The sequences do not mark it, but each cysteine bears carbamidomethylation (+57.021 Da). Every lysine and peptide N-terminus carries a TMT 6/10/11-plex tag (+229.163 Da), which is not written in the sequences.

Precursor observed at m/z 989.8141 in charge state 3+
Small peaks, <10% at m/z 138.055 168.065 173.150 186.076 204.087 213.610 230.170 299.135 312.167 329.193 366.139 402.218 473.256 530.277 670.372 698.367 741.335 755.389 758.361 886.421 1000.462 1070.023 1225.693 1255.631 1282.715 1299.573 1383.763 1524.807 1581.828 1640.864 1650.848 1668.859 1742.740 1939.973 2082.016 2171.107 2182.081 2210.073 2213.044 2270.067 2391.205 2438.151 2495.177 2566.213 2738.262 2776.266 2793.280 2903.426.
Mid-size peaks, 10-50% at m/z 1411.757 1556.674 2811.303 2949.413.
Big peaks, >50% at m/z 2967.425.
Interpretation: GDAGPAGP[+15.9949]KGEP[+15.9949]GSP[+15.9949]GENGAP[+15.9949]GQMGPR
Probability: 0.65
Other possibilities: GDAGPAGP[+15.9949]KGEP[+15.9949]GSP[+15.9949]GENGAPGQM[+15.9949]GPR (prob. 0.05)
These differ only in where the modification sits.
Precursor neutral mass: 2966.420 Da
Fragment assignments (top candidate):
2967.425 → prec
1411.757 → b11
1556.674 → y16
402.218 → b2
1299.573 → y13
758.361 → y7
1225.693 → b9
1383.763 → a11
2566.213 → y25
230.170 → whole tag
1668.859 → b14
1640.864 → a14
2270.067 → y21
2210.073 → b20
530.277 → b4
698.367 → b6
1742.740 → y18
755.389 → b7
1000.462 → y10
2213.044 → y20
2438.151 → y23
473.256 → b3
1282.715 → b10
1581.828 → b13
2495.177 → y24
886.421 → y9
1650.848 → b14-H2O
670.372 → a6
2776.266 → b26-NH3
2082.016 → b18
312.167 → y3-NH3
329.193 → y3
741.335 → y7-NH3
299.135 → int. P[+15.9949]GQ
1524.807 → b12
2182.081 → a20
1070.023 → b19^2

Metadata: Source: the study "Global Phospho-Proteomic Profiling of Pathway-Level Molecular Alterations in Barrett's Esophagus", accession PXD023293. Sample source (organism): Homo sapiens. Conditions of this sample: material: esophageal biopsy; multiplexed: Barrett's esophagus, paired adjacent normal and non-Barrett's control biopsies. Proteins were proteolysed with trypsin. MS instrument: Q Exactive HF-X. Fragments with a clear isotope pattern were recalculated as singly charged ions.